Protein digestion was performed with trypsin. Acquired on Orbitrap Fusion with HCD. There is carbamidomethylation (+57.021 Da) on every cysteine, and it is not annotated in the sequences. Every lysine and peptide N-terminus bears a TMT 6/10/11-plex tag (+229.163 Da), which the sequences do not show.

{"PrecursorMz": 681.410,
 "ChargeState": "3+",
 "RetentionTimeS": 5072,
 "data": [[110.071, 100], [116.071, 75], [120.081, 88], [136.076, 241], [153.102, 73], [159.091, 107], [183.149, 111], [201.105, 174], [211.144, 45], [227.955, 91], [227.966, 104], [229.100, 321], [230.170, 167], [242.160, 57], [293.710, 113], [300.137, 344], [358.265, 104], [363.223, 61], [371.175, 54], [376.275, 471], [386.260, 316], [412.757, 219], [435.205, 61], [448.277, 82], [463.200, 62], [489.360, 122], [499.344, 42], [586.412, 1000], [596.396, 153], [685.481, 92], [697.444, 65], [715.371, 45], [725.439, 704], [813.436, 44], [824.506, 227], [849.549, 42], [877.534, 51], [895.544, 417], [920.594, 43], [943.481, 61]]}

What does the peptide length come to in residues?
It contains 15 residues.

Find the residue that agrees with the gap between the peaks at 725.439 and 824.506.
gap=99.067; residue=valine (V); residue mass=99.068

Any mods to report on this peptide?
No, none to report.

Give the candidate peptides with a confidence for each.
GVPIEVAPMAYVPIK
Posterior probability: 99%

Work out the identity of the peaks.
imm. Y 136.076
int(PI-CO) 183.149
int(PM-CO) 201.105
int(PI) 211.144
int(PM) 229.100
intact tag 230.170
y3 2+ 293.710
int(APM) 300.137
a2 358.265
int(APMA) 371.175
y1 376.275
b2 386.260
int(PMAY) 463.200
y2 489.360
y3 586.412
b4 596.396
y4 685.481
a5 697.444
b5 725.439
b6 824.506
b7-H2O 877.534
b7 895.544